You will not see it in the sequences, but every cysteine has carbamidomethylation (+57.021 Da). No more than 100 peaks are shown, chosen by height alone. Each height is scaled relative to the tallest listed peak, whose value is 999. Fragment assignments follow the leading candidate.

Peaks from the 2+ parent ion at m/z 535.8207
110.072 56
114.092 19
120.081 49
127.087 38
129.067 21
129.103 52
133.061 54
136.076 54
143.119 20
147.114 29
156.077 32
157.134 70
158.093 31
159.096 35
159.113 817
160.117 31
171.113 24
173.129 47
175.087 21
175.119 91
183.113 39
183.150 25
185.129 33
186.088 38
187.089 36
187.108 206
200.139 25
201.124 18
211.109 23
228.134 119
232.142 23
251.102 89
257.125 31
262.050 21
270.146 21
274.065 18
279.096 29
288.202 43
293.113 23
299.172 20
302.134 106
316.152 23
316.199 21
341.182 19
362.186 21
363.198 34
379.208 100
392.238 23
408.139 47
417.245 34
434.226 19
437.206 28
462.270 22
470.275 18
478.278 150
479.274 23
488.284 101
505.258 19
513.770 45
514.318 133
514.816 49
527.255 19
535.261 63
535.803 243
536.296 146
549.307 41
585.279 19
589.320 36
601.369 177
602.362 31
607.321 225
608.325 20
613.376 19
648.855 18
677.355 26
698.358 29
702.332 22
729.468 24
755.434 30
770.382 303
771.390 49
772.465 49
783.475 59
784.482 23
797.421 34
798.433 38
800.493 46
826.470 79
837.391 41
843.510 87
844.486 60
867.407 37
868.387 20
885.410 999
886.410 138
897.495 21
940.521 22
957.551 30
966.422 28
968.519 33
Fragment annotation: 175.12 = y1 +R | 288.20 = y2 +L | 417.25 = y3 +E | 488.28 = y4 +A | 601.37 = y5 +L | 772.47 = y6 +K[+43.0058] | 843.51 = y7 +A | 957.55 = y8 +N | 479.27 = y8(2+) | 228.13 = b2 +LN | 299.17 = b3 +A | 470.28 = b4 +K[+43.0058] | 158.09 = y1-NH3 | 755.43 = y6-NH3 | 826.47 = y7-NH3 | 940.52 = y8-NH3 | 211.11 = b2-NH3 | 200.14 = a2
Putative peptide: LNAK[+43.0058]LAELR
Confidence: 90%
Competing matches: nothing close
Monoisotopic mass: 1069.6244 Da
Mass error: +2.3 ppm
Bond coverage: 8 of 8
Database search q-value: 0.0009
Source protein: S-adenosylmethionine synthase isoform type-2 (MAT2A, P31153)
Species: Homo sapiens

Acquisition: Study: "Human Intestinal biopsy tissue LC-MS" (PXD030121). Sample source (organism): Homo sapiens. Conditions of this sample: material: colon biopsy tissue; clinical group: severe ulcerative colitis; treatment: none (no infliximab history). Digestion was done with trypsin. Tandem mass spectra were obtained on Orbitrap Exploris 480 by means of HCD fragmentation.